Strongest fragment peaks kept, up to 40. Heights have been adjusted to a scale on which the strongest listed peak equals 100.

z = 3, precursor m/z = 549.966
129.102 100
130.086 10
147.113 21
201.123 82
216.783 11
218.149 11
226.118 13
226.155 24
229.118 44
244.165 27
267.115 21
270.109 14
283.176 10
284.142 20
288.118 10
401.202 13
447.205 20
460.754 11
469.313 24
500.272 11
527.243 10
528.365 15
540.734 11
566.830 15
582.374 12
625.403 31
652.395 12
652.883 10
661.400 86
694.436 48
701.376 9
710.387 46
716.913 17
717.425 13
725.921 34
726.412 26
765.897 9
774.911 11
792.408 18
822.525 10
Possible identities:
1. VEGTEIVKPS[Phospho]PKRK: very high, 98%
PTMs: phosphorylation on S10; Formula: C69H123N20O24P; Theoretical neutral mass: 1646.8757 Da; Matched intensity: 68%; Backbone bonds with an ion: 7 of 13; Protein: E3 ubiquitin-protein ligase RBBP6 (Rbbp6, P97868)
Interpreted peaks: 129.102 y1-H2O, 130.086 y1-NH3, 147.113 y1, 201.123 a2, 226.155 int. KP, 229.118 b2, 270.109 int. EGT-H2O, 288.118 int. EGT, 401.202 int. GTEI, 460.754 y7^2, 528.365 y4, 566.830 y9^2, 582.374 y10-H3PO4^2, 661.400 y12-H3PO4^2, 694.436 y6-H3PO4, 701.376 y12-H2O^2, 710.387 y12^2, 725.921 y13-H3PO4^2, 765.897 y13-H2O^2, 774.911 y13^2, 792.408 y6, 822.525 y7-H3PO4

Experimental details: The sample is from Mus musculus. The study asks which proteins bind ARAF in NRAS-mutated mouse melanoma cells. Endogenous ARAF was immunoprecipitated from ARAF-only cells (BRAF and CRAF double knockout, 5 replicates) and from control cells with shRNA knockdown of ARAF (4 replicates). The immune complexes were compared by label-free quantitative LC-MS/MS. Sample conditions: strain: NRAS-mutated mouse melanoma cells; material: cultured melanoma cells; medium: HAM F-12 with 10% fetal bovine serum; extract: anti-ARAF immunoprecipitation, on-bead tryptic digest. The peptides come from proteins digested with trypsin. The instrument in this experiment was Q Exactive HF-X; ions were fragmented by HCD.